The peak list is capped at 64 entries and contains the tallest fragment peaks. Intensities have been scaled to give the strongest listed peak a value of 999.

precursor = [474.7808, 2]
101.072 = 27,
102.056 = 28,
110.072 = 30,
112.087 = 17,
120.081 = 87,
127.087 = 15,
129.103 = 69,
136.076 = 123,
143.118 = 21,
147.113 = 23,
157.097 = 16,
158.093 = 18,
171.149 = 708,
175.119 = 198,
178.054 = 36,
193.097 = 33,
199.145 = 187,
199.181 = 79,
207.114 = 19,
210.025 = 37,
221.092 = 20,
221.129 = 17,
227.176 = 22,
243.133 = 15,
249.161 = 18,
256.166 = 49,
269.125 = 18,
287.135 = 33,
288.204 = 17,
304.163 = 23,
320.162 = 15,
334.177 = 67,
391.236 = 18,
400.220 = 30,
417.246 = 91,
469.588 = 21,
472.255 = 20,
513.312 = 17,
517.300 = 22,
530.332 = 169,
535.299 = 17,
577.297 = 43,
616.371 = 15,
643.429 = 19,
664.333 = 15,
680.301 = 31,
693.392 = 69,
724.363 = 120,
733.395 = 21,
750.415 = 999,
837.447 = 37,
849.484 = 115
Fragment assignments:
102.056 Imm-E
112.087 Imm-R-NH3
129.103 internal VG-CO
136.076 Imm-Y
157.097 internal VG
158.093 y1-NH3
171.149 a2
175.119 y1
193.097 internal GY-CO
199.145 b2
199.181 internal II-CO
221.092 internal GY
227.176 internal II
243.133 internal IE
256.166 b3
287.135 y2-NH3
304.163 y2
320.162 internal VGY
334.177 internal GYI
400.220 y3-NH3
417.246 y3
530.332 y4
693.392 y5
733.395 y6-NH3
750.415 y6
849.484 y7
Proposed sequence: VVGYIIER [99%]
Mods: none
Elemental formula: C44H73N11O12
Calculated monoisotopic mass: 947.5440 Da
Intensity explained: 81%
Bonds covered: 7 of 7
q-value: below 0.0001
Neutral mass: 947.547 Da
Order not fixed by the main ion series: none

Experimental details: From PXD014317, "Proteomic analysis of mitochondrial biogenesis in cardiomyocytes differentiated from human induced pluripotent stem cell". The study's record names Homo sapiens and Mus musculus. Enzyme used for proteolysis: trypsin. Acquisition instrument: Q Exactive.